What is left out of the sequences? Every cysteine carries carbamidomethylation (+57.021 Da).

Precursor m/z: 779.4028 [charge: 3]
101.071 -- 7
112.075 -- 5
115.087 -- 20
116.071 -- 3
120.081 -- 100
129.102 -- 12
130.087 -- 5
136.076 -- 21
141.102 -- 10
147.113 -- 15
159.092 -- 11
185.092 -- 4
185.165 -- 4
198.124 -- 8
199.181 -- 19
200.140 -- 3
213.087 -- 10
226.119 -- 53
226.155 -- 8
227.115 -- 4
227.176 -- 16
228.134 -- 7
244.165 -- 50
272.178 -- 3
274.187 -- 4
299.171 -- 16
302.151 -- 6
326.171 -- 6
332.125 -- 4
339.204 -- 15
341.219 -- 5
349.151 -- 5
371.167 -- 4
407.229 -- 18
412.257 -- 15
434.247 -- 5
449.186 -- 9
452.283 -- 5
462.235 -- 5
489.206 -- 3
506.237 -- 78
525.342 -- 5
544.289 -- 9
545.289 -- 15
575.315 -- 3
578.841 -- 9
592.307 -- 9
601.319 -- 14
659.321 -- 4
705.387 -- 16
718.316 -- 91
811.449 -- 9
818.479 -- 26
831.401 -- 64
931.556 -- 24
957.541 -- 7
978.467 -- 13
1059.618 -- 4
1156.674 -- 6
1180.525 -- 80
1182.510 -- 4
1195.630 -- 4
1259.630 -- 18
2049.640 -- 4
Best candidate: SRFDPDLFSDPQIIINAYPK, probability 0.99
Formula: C108H162N26O32
Calculated monoisotopic mass: 2335.1848 Da
Intensity explained: 83%
Bond coverage: 14 of 19
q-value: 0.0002
Protein: Flavin reductase like domain-containing protein (TPE_2582, S6A969)
Protein positions: 146-165
Precursor neutral mass: 2335.187 Da
Labelled peaks: Imm-Q (101.071) | Imm-F (120.081) | y1-18 (129.102) | y1-17 (130.087) | Imm-Y (136.076) | y1 (147.113) | int(DP-28) (185.092) | int(PQ-28) (198.124) | int(II-28) (199.181) | int(IN-28) (200.140) | int(DP) (213.087) | int(PQ) (226.119) | y2-18 (226.155) | b2-17 (227.115) | int(II) (227.176) | int(IN) (228.134) | y2 (244.165) | int(INA) (299.171) | b5^2 (302.151) | int(PDL) (326.171) | int(PQI) (339.204) | int(IIN) (341.219) | int(NAY) (349.151) | y3 (407.229) | int(IINA) (412.257) | int(PQII) (452.283) | int(INAY) (462.235) | b4-17 (489.206) | b4 (506.237) | y10^2 (578.841) | y5 (592.307) | y6 (705.387) | b6 (718.316) | y7 (818.479) | b7 (831.401) | y8 (931.556) | b8 (978.467) | y9 (1059.618) | y10 (1156.674) | b10 (1180.525)

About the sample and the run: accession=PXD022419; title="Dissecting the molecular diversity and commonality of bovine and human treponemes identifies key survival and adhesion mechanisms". The proteins had been digested by trypsin. MS/MS acquired on Q Exactive.